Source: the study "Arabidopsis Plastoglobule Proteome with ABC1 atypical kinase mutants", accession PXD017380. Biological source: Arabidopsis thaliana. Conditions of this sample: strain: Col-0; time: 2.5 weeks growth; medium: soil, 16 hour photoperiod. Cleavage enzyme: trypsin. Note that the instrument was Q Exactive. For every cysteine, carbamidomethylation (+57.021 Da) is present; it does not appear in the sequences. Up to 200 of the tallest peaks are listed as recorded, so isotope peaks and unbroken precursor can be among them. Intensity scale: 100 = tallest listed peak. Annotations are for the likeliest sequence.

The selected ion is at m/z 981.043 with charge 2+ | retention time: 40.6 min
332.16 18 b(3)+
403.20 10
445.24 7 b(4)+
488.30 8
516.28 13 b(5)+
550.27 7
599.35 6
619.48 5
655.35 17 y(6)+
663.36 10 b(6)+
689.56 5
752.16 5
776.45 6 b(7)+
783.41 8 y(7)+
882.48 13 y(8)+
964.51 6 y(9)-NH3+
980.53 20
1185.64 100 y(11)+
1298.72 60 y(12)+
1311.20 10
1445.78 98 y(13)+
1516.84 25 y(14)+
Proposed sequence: LAM[Oxidation]LAFLGFVVQHNVTGK
Confidence in the match: good, 90%
Also possible: n/a
Calculated monoisotopic mass: 1960.0604 Da
Intensity explained: 83%
Backbone bonds with an ion: 8 of 17
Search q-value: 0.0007
Order taken from the database: L1-M3, G8-V10, H13-K18